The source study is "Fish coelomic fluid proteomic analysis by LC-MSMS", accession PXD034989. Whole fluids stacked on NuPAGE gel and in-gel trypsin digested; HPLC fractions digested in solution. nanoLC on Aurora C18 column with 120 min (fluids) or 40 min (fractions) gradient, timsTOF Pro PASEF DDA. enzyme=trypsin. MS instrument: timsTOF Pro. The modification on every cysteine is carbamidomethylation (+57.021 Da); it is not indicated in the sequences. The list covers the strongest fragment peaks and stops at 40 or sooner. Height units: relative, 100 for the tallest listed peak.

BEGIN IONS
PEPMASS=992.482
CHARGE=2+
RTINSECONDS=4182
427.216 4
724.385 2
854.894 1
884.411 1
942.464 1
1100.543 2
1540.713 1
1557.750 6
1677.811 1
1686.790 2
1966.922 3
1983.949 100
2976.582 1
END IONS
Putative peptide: TPVEPSLCPDELEQIEK
Confidence: 0.90
Modified residues: only the fixed ones | Calculated mass: 1982.9507 Da | Backbone bonds with an ion: 4 of 16 | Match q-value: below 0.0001 | Neutral mass: 1982.949 Da | Stretches of unproven order: T1-V3, P5-L7, P9-K17
Peaks accounted for: b4 427.216, b7 724.385, b8 884.411, y9 1100.543, y13-NH3 1540.713, y13 1557.750, y14 1686.790, prec 1983.949